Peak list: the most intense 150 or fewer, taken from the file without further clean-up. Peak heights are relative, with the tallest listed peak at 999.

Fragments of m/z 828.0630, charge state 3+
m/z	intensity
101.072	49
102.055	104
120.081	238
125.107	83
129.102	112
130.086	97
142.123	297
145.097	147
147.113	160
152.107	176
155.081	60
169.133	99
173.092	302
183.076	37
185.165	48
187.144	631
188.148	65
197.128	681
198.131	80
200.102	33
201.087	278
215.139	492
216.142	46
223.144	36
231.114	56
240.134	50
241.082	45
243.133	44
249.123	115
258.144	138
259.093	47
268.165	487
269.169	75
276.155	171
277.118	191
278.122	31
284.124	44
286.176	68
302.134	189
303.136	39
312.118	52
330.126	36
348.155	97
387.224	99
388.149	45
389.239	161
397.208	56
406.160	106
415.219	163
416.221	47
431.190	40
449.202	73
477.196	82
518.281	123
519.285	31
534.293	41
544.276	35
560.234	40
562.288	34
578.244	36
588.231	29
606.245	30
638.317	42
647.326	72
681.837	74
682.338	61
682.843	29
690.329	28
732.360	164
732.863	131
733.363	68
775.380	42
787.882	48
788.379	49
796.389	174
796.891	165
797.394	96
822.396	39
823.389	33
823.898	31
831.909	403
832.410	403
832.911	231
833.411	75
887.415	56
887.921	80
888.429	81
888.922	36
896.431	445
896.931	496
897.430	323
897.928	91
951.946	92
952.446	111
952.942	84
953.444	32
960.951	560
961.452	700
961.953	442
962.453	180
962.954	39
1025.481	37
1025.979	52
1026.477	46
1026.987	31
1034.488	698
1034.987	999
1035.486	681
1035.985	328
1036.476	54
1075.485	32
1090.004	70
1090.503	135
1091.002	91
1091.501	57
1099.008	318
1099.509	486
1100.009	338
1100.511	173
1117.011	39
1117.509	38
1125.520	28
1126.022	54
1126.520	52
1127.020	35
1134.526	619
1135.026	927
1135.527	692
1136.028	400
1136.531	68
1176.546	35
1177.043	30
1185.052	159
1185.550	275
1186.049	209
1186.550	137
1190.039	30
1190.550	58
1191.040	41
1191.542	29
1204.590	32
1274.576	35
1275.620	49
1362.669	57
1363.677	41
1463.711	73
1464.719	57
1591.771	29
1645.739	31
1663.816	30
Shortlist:
1. LTAEFEEAQTSAC(cam)RLQEELEK [99%]
Calculated mass: 2481.1693 Da
Bonds covered: 18 of 20
Protein: Ribosome-binding protein 1 (RRBP1, Q9P2E9)
Location: 1311-1331
Neutral mass: 2481.167 Da
Residues the ladder does not order: C13-L15
Fragment annotation: y17^2+ M+1 at 1034.987; y19^2+ M+1 at 1135.026; y16^2+ M+1 at 961.452; y17^2+ at 1034.488; y19^2+ M+2 at 1135.527; b2-H2O at 197.128; y17^2+ M+2 at 1035.486; a2 at 187.144; y19^2+ at 1134.526; y16^2+ at 960.951; y15^2+ M+1 at 896.931; b2 at 215.139; b3-H2O at 268.165; y18^2+ M+1 at 1099.509; y15^2+ at 896.431; y16^2+ M+2 at 961.953; y14^2+ at 831.909; y14^2+ M+1 at 832.410; y19^2+ M+3 at 1136.028; y18^2+ M+2 at 1100.009; y17^2+ M+3 at 1035.985; y15^2+ M+2 at 897.430; y18^2+ at 1099.008; internal TA at 173.092; internal AE at 201.087; y20^2+ M+1 at 1185.550; immonium F at 120.081; y14^2+ M+2 at 832.911; y20^2+ M+2 at 1186.049; internal EF at 277.118; internal TAE at 302.134; y16^2+ M+3 at 962.453; y13^2+ at 796.389; y18^2+ M+3 at 1100.511; y2 at 276.155; y13^2+ M+1 at 796.891; y12^2+ at 732.360; b4 at 415.219; y3 at 389.239; y1 at 147.113; y20^2+ at 1185.052; internal TA-CO at 145.097; y2-H2O at 258.144; y20^2+ M+3 at 1186.550; y18-NH3^2+ at 1090.503; y12^2+ M+1 at 732.863; y4 at 518.281; internal EF-CO at 249.123; y1-H2O at 129.102; y16-H2O^2+ M+1 at 952.446; internal EFE at 406.160; immonium E at 102.055; a4 at 387.224; internal AEF at 348.155; y1-NH3 at 130.086; y13^2+ M+2 at 797.394; y16-H2O^2+ at 951.946; y15^2+ M+3 at 897.928; y18-NH3^2+ M+1 at 1091.002; y16-H2O^2+ M+2 at 952.942; internal AEFE at 477.196; y15-NH3^2+ M+1 at 888.429; b2-H2O M+1 at 198.131; y15-NH3^2+ at 887.921; y14^2+ M+3 at 833.411; b3-H2O M+1 at 269.169; y11^2+ at 681.837; internal TAEF at 449.202; y12 at 1463.711; y5 at 647.326; y18-H2O^2+ at 1090.004; y12^2+ M+2 at 733.363; b3 at 286.176; a2 M+1 at 188.148; y11^2+ M+1 at 682.338; internal TA-H2O at 155.081; y11 at 1362.669; y12 M+1 at 1464.719; y18-NH3^2+ M+2 at 1091.501; b4-H2O at 397.208; y19-NH3^2+ at 1126.022; y17-NH3^2+ at 1025.979; y19-NH3^2+ M+1 at 1126.520; y13-NH3^2+ M+1 at 788.379; immonium Q at 101.072; y13-NH3^2+ at 787.882; internal EE at 259.093; b4 M+1 at 416.221; b2 M+1 at 216.142; y17-NH3^2+ M+1 at 1026.477; internal EE-H2O at 241.082; internal EFE-H2O at 388.149; internal EL at 243.133; internal TAE-H2O at 284.124; y6 at 775.380; y10^2+ at 638.317; y11 M+1 at 1363.677; a5 at 534.293; internal TAE M+1 at 303.136; precursor-NH3^3+ at 822.396; y17-H2O^2+ at 1025.481; internal AE-H2O at 183.076; y19-NH3^2+ M+2 at 1127.020; b5-H2O at 544.276; b5 at 562.288; internal AQ at 200.102; y9 at 1204.590; y16-H2O^2+ M+3 at 953.444; y4 M+1 at 519.285; internal EF M+1 at 278.122; y17-NH3^2+ M+2 at 1026.987; y13 at 1591.771; y11^2+ M+2 at 682.843; y19-H2O^2+ at 1125.520

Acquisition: Sample: Homo sapiens. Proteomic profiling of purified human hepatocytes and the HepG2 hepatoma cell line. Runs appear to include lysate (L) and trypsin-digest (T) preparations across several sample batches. Recorded for this sample: method: Q Exactive, LC-MS/MS. Proteolytic enzyme: trypsin. These are HCD spectra.